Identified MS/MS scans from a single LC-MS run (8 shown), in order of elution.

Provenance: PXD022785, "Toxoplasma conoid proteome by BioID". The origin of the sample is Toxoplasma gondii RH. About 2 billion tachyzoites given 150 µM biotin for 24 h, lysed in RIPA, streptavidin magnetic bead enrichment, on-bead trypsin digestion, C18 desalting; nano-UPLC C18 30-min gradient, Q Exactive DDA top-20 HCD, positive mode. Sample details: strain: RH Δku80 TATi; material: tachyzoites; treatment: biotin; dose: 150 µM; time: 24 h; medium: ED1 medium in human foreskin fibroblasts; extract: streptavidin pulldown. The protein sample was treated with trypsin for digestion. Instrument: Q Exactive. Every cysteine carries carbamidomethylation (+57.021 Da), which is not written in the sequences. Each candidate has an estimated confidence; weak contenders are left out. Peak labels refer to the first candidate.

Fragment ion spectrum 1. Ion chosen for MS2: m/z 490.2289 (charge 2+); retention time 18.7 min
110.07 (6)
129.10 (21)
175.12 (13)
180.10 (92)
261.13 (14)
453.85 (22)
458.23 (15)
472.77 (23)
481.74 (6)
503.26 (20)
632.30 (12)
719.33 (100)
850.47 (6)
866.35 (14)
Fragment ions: 175.12: y1 +R, 503.26: y4 +AQE, 632.30: y5 +E, 719.33: y6 +S, 261.13: b2 +LM[Oxidation], 458.23: precursor-CH4SO++
Shortlist: {"LM[Oxidation]SEAQER": "99%"}
Chemical formula: C38H66N12O16S
Protein: Lysine decarboxylase domain-containing protein (BN1205_060750, B9Q6L3)
Residues: 110-117
Neutral mass: 978.443 Da

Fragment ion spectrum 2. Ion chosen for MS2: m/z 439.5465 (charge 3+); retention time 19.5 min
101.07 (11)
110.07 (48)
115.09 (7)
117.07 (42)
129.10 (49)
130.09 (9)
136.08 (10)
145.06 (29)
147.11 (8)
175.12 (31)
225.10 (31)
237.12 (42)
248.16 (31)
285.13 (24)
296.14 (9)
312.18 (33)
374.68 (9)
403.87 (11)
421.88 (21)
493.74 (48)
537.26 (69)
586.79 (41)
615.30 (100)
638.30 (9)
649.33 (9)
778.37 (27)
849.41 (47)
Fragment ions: 147.11: y1 +K, 248.16: y2 +T, 649.33: y5 +CIQ, 778.37: y6 +E, 849.41: y7 +A, 493.74: y8++ +H, 537.26: y9++ +S, 586.79: y10++ +V, 615.30: y11++ +G, 145.06: b2 +SG, 129.10: y1-H2O, 130.09: y1-NH3, 117.07: a2, 225.10: internal-SH, 296.14: internal-SHA, 101.07: immonium Q, 110.07: immonium H
Shortlist: {"SGVSHAECIQTK": "99%"}
Chemical formula: C53H89N17O20S
Protein: Selenide, water dikinase (BN1205_079830, V4ZM83)
Residues: 691-702
Neutral mass: 1315.618 Da

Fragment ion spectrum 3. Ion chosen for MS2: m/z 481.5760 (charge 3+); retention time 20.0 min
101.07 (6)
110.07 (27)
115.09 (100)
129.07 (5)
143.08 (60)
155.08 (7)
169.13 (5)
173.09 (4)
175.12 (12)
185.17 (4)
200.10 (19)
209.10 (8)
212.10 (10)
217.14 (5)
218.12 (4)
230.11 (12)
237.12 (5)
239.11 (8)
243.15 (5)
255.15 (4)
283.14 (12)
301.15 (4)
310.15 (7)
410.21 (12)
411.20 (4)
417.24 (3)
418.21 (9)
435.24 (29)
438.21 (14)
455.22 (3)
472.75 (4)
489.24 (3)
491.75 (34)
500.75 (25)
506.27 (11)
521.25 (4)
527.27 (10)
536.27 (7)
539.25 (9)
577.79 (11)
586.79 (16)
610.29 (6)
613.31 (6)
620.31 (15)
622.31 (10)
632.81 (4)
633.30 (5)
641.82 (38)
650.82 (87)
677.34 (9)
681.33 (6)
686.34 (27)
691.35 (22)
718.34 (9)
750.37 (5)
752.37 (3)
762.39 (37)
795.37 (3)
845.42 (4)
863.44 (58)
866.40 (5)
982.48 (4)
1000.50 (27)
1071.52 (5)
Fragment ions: 175.12: y1 +R, 435.24: y3 +PY, 218.12: y3++, 506.27: y4 +A, 620.31: y5 +N, 691.35: y6 +A, 762.39: y7 +A, 863.44: y8 +T, 1000.50: y9 +H, 500.75: y9++, 1071.52: y10 +A, 536.27: y10++, 586.79: y11++ +T, 622.31: y12++ +A, 650.82: y13++ +G, 686.34: y14++ +A, 143.08: b2 +AA, 200.10: b3 +G, 681.33: b8, 752.37: b9 +A, 418.21: y3-NH3, 489.24: y4-NH3, 845.42: y8-H2O, 982.48: y9-H2O, 491.75: y9-H2O++, 527.27: y10-H2O++, 577.79: y11-H2O++, 613.31: y12-H2O++, 641.82: y13-H2O++, 677.34: y14-H2O++, 115.09: a2, 101.07: internal-AG-CO, 129.07: internal-AG, 155.08: internal-AT-H2O, 173.09: internal-AT, 209.10: internal-AH, 212.10: internal-GAT-H2O, 230.11: internal-GAT, 239.11: internal-HT, 283.14: internal-NAP, 301.15: internal-AGAT, 310.15: internal-TAH, 411.20: internal-TAHT, 110.07: immonium H
Shortlist: {"AAGATAHTAANAPYR": "99%"}
Chemical formula: C61H95N21O20
Protein: Histone deacetylase (BN1205_068190, A0A0F7V6N9)
Residues: 415-429
Neutral mass: 1441.706 Da

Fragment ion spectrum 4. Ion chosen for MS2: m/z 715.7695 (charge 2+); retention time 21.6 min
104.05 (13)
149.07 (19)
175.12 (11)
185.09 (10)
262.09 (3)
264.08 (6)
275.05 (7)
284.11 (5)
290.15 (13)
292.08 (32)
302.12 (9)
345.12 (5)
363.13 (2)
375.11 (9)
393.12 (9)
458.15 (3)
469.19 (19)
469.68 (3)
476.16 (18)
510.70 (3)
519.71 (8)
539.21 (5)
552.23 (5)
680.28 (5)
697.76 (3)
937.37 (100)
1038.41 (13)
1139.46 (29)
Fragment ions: 175.12: y1 +R, 290.15: y2 +D, 680.28: y6, 937.37: y8 +PC, 469.19: y8++, 1038.41: y9 +T, 519.71: y9++, 1139.46: y10 +T, 292.08: b2 +MC, 393.12: b3 +T, 510.70: y9-H2O++, 375.11: b3-H2O, 476.16: b4-H2O, 264.08: a2, 262.09: internal-CT, 345.12: internal-PCS, 363.13: internal-CTT, 104.05: immonium M
Shortlist: {"MCTTPCSSTDDR": "99%"}
Chemical formula: C52H87N17O24S3
Protein: Alveolin domain containing intermediate filament IMC15 (BN1205_055570, A0A125YIK9)
Residues: 139-150
Neutral mass: 1429.524 Da

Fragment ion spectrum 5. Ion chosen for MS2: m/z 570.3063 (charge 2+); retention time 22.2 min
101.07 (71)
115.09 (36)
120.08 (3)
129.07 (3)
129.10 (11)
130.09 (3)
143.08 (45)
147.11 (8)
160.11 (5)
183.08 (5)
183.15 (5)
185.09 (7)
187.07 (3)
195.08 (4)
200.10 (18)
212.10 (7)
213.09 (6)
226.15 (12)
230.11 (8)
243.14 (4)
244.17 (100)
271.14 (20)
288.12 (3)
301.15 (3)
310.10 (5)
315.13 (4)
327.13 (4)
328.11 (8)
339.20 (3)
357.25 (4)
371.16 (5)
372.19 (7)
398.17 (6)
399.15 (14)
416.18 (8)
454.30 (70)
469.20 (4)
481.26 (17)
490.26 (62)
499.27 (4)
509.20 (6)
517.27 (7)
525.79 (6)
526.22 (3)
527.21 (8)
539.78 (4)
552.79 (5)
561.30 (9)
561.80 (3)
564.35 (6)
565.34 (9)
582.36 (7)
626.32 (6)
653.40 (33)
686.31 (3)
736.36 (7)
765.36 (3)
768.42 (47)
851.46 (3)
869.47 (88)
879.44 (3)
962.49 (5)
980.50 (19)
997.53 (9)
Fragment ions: 147.11: y1 +K, 244.17: y2 +P, 357.25: y3 +L, 454.30: y4 +P, 582.36: y5 +Q, 653.40: y6 +A, 768.42: y7 +D, 869.47: y8 +T, 997.53: y9 +Q, 499.27: y9++, 143.08: b2 +AA, 271.14: b3 +Q, 372.19: b4 +T, 686.31: b7 +DAQ, 129.10: y1-H2O, 130.09: y1-NH3, 226.15: y2-H2O, 565.34: y5-NH3, 851.46: y8-H2O, 980.50: y9-NH3, 490.26: y9-H2O++, 525.79: y10-H2O++, 469.20: b5-H2O, 765.36: b8-H2O, 115.09: a2, 243.14: a3, 561.30: precursor-H2O++, 561.80: precursor-NH3++, 187.07: internal-DA, 200.10: internal-AQ, 212.10: internal-QT-H2O, 230.11: internal-QT, 288.12: internal-TDA, 301.15: internal-AQT, 315.13: internal-DAQ, 339.20: internal-QPL, 416.18: internal-AQTD, 101.07: immonium Q
Shortlist: {"AAQTDAQPLPK": "99%"}
Chemical formula: C49H82N14O17
Protein: Rhoptry neck protein RON5 (TGRH88_050950, A0A7J6JVV9)
Neutral mass: 1138.598 Da

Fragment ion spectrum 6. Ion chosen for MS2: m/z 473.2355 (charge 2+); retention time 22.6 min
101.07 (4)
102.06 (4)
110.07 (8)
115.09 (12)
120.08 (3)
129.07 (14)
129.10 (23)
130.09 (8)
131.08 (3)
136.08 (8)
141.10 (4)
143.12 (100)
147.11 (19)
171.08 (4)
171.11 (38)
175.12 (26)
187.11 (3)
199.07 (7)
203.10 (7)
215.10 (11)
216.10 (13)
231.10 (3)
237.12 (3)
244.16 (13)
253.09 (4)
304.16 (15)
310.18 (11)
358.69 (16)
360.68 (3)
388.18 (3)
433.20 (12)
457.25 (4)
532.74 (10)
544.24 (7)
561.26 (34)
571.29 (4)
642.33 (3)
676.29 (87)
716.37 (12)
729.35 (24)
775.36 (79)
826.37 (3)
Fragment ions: 175.12: y1 +R, 304.16: y2 +E, 433.20: y3 +E, 561.26: y4 +Q, 676.29: y5 +D, 775.36: y6 +V, 388.18: y6++, 171.11: b2 +GI, 544.24: y4-NH3, 143.12: a2, 187.11: internal-VD-CO, 215.10: internal-VD, 101.07: immonium Q, 102.06: immonium E
Shortlist: {"GIVDQEER": "99%"}
Chemical formula: C38H64N12O16
Protein: glycine--tRNA ligase (BN1205_077460, B9QBW5)
Residues: 637-644
Neutral mass: 944.456 Da

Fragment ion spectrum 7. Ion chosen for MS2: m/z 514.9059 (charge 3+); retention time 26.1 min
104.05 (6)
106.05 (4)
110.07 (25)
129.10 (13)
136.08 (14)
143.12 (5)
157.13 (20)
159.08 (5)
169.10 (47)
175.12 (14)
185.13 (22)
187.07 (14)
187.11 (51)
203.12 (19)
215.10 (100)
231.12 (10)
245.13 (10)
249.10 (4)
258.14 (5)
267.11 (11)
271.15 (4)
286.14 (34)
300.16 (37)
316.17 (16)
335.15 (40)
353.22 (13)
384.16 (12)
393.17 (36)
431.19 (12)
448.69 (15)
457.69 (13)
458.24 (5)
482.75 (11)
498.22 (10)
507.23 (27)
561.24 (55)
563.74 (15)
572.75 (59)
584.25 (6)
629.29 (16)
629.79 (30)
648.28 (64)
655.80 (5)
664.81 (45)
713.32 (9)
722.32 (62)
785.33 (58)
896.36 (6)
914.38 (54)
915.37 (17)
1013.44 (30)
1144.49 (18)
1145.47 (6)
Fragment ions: 175.12: y1 +R, 335.15: y2 +C, 561.24: y4 +PE, 648.28: y5 +S, 785.33: y6 +H, 393.17: y6++, 914.38: y7 +E, 457.69: y7++, 1013.44: y8 +V, 507.23: y8++, 1144.49: y9 +M, 572.75: y9++, 629.29: y10++ +L, 664.81: y11++ +A, 722.32: y12++ +D, 215.10: b2 +VD, 286.14: b3 +A, 384.16: y6-H2O++, 896.36: y7-H2O, 448.69: y7-H2O++, 498.22: y8-H2O++, 563.74: y9-H2O++, 655.80: y11-H2O++, 713.32: y12-H2O++, 187.11: a2, 258.14: a3, 157.13: internal-AL-CO, 159.08: internal-DA-CO, 185.13: internal-AL, 187.07: internal-DA, 203.12: internal-MV-CO, 231.12: internal-MV, 245.13: internal-LM, 249.10: internal-EH-H2O, 267.11: internal-EH, 300.16: internal-DAL, 316.17: internal-ALM, 431.19: internal-DALM, 104.05: immonium M, 110.07: immonium H
Shortlist: {"VDALMVEHSPECR": "99%"}
Chemical formula: C63H103N19O22S2
Protein: fructose-bisphosphatase (BN1205_004290, A0A0F7VES8)
Residues: 357-369
Neutral mass: 1541.696 Da

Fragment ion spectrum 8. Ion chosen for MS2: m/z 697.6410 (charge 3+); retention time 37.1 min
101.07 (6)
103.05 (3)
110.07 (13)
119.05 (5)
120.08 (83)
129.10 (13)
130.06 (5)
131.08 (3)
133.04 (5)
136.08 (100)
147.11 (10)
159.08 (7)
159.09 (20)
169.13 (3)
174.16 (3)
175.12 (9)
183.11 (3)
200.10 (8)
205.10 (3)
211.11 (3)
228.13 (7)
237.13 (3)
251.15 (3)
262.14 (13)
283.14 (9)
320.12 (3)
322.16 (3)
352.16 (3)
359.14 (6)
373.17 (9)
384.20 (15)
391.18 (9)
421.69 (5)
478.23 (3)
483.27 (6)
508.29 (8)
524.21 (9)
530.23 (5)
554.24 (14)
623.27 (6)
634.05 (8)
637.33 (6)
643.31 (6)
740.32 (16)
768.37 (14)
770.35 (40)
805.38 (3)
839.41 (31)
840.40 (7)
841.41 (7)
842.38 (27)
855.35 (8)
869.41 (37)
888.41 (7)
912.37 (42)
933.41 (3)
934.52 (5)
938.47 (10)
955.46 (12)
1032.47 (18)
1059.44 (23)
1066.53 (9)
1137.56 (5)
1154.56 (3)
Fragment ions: 147.11: y1 +K, 262.14: y2 +D, 391.18: y3 +E, 554.24: y4 +Y, 740.32: y5 +W, 855.35: y6 +D, 912.37: y7 +G, 1059.44: y8 +F, 530.23: y8++, 384.20: b3 +FVH, 483.27: b4 +V, 770.35: b7 +DGD, 869.41: b8 +V, 1032.47: b9 +Y, 129.10: y1-H2O, 373.17: y3-H2O, 205.10: internal-FG, 237.13: internal-VH, 320.12: internal-FGD, 352.16: internal-HVD, 359.14: internal-GDW, 110.07: immonium H, 120.08: immonium F, 136.08: immonium Y, 159.09: immonium W
Shortlist: {"FVHVDGDVYFGDWYEDK": "99%"}
Chemical formula: C99H127N21O30
Protein: MORN repeat protein, putative (BN1205_006190, B6KGM6)
Residues: 87-103
Neutral mass: 2089.901 Da
Probably co-isolated: LHNYDGAAIAQVAMEYGLR, 3+, precursor 698.01. Ions: 175.12: y1, 251.15: b2, 508.29: y4, 637.33: y5, 768.37: y6, 839.41: y7, 842.38: b8, 938.47: y8, 955.46: b9, 1066.53: y9, 1137.56: y10, 1154.56: b11